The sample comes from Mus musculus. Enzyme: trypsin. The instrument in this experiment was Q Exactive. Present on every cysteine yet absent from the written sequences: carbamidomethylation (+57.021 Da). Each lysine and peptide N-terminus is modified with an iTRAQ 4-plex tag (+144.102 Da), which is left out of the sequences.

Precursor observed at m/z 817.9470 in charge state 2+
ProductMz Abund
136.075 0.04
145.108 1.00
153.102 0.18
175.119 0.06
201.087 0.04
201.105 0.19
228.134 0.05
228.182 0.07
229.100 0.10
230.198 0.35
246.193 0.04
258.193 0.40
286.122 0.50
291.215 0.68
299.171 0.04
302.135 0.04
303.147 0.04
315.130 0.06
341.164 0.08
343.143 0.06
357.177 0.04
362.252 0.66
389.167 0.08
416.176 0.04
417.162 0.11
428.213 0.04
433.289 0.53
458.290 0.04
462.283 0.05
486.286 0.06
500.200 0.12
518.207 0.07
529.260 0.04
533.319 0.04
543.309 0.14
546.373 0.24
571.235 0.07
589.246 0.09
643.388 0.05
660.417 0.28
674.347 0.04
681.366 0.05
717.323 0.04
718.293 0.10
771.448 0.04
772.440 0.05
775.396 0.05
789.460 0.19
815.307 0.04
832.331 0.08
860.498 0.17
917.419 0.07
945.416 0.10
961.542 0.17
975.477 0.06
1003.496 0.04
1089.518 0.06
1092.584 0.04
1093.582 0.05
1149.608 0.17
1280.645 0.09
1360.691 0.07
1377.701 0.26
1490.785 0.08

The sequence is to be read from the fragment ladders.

Precursor: m/z 817.9470; charge: 2+; neutral mass: 1633.879 Da.

The y-ion series, read from the C-terminus, with a start of 19.018 (water plus a proton):
y1 291.215: +272.197 = K(+144.10)
y2 362.252: +71.037 = A
y3 433.289: +71.037 = A
y4 546.373: +113.084 = L/I
y5 660.417: +114.044 = N
y6 789.460: +129.043 = E
y7 860.498: +71.038 = A
y8 961.542: +101.044 = T
y9 1092.584: +131.042 = M
y10 1149.608: +57.024 = G
y11 1280.645: +131.037 = M
y12 1377.701: +97.056 = P
From the final y ion to the full peptide (MH+): 257.19 = L/I with the terminal +144.10

Beginning at a proton (1.007), read the b ions from the N-terminus:
b1 258.193: +257.186 = L/I with the terminal +144.10
b3 486.286: +228.093 = a gap that could be D + L/I, or E + V, or M + P, or N + N
b4 543.309: +57.023 = G
b5 674.347: +131.038 = M
b6 775.396: +101.049 = T
b8 975.477: +200.081 = a gap that could be A + E
b9 1089.518: +114.041 = N

The matching sequence is LPMGMTAENLAAK, which has a calculated mass of 1633.878 Da. The mass differences alone cannot distinguish L from I.

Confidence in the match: confident
Labelled peaks: cleaved tag at 145.108, internal AE at 201.087, internal PM-CO at 201.105, internal NL at 228.134, internal PM at 229.100, a1 at 230.198, b1 at 258.193, internal PMG at 286.122, y1 at 291.215, internal NLA at 299.171, internal TAE at 302.135, internal AEN at 315.130, internal ENL at 357.177, y2 at 362.252, internal TAEN at 416.176, internal PMGM at 417.162, internal AENL at 428.213, y3 at 433.289, a3 at 458.290, b3 at 486.286, internal PMGMT at 518.207, b4 at 543.309, y4 at 546.373, internal PMGMTA at 589.246, y5-NH3 at 643.388, y5 at 660.417, b5 at 674.347, y6-H2O at 771.448, b6 at 775.396, y6 at 789.460, y7 at 860.498, y8 at 961.542, b8 at 975.477, b9 at 1089.518, y9 at 1092.584, y9 M+1 at 1093.582, y10 at 1149.608, y11 at 1280.645, y12 at 1377.701